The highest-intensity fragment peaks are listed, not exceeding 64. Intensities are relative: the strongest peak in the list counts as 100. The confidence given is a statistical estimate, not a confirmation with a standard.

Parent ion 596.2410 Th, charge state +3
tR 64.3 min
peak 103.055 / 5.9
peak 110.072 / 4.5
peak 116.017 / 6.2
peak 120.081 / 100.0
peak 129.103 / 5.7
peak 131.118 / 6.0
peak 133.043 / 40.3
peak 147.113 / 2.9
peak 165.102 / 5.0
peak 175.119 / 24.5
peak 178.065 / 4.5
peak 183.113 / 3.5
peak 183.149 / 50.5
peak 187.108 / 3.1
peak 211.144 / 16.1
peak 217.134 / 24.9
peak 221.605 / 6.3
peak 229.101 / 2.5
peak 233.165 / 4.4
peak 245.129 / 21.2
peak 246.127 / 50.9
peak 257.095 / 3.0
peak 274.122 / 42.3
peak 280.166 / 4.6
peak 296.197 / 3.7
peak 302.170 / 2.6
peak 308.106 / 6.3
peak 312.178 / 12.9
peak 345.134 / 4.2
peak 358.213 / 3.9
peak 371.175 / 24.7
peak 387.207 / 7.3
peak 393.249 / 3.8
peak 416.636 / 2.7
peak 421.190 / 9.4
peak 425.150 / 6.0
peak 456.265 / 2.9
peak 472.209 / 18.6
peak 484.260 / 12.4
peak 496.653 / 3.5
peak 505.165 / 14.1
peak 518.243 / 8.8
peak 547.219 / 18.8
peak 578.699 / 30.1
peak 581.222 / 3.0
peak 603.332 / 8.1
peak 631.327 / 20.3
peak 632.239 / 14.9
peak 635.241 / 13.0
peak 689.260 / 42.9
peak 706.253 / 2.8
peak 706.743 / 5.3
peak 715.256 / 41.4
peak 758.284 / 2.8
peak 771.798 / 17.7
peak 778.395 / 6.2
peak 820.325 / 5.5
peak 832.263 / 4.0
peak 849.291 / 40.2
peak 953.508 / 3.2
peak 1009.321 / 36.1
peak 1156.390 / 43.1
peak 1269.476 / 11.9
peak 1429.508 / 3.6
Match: FPIC[Carbamidomethyl]IFC[Carbamidomethyl]C[Carbamidomethyl]GC[Carbamidomethyl]C[Carbamidomethyl]HR
How sure: 99%
PTMs: carbamidomethylation on C4, carbamidomethylation on C7, carbamidomethylation on C8, carbamidomethylation on C10 and carbamidomethylation on C11; Elemental formula: C74H111N23O19S5; Stretches of unproven order: none
Identified fragments: 110.072 imm H | 120.081 imm F | 133.043 imm C(cam) | 175.119 y1 | 183.149 int PI-CO | 211.144 int PI | 217.134 a2 | 245.129 b2 | 246.127 int IC[Carbamidomethyl]-CO | 274.122 int IC[Carbamidomethyl] | 308.106 y4-NH3(2+) | 312.178 y2 | 345.134 y5(2+) | 358.213 b3 | 371.175 int PIC[Carbamidomethyl] | 387.207 int IC[Carbamidomethyl]I | 416.636 y6-NH3(2+) | 421.190 int C[Carbamidomethyl]IF | 425.150 y6(2+) | 472.209 y3 | 484.260 int PIC[Carbamidomethyl]I | 496.653 y7-NH3(2+) | 505.165 y7(2+) | 518.243 b4 | 547.219 y12(3+) | 578.699 y8(2+) | 581.222 int C[Carbamidomethyl]IFC[Carbamidomethyl] | 603.332 a5 | 631.327 b5 | 632.239 y4 | 635.241 y9(2+) | 689.260 y5 | 706.743 y10-NH3(2+) | 715.256 y10(2+) | 771.798 y11(2+) | 778.395 b6 | 820.325 y12(2+) | 832.263 y6-NH3 | 849.291 y6 | 1009.321 y7 | 1156.390 y8 | 1269.476 y9 | 1429.508 y10

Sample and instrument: Species sampled: Homo sapiens. Conditions of this sample: material: kidney tissue; method: LC-MS/MS, Q Exactive HF. MS2 fragmentation method: HCD.